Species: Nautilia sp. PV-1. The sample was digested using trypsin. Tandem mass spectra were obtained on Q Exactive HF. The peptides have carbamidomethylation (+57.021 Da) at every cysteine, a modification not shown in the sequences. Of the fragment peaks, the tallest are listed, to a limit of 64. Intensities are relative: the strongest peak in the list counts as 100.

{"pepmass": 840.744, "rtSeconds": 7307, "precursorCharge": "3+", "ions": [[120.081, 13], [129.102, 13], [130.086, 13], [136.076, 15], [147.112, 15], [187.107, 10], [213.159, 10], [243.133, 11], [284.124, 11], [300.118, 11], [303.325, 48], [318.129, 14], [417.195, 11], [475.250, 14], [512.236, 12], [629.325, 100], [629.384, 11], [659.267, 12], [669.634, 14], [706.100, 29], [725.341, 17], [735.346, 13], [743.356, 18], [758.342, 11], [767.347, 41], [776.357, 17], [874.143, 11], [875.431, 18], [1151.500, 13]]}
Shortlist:
1. TTDVTGSVILPEGVEM(ox)VM(ox)PGDNVK, good
Calculated monoisotopic mass: 2519.2135 Da | Matched intensity: 69% | Backbone bonds with an ion: 9 of 23 | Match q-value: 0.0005 | Source protein: Elongation factor Tu (tuf, B9L7I8) | Residues: 340-363 | Measured neutral mass: 2519.210 Da
Peak labels:
147.112,y1
475.250,y4
629.325,y6
776.357,y7
875.431,y8
1151.500,y10
767.347,y14²⁺
318.129,b3
417.195,b4
129.102,y1-H2O
130.086,y1-NH3
758.342,y7-H2O
735.346,y14-CH4SO²⁺
300.118,b3-H2O
743.356,b8-H2O
187.107,internal SV
213.159,internal VI
284.124,internal PEG
512.236,internal PEGVE
659.267,internal PEGVEM(ox)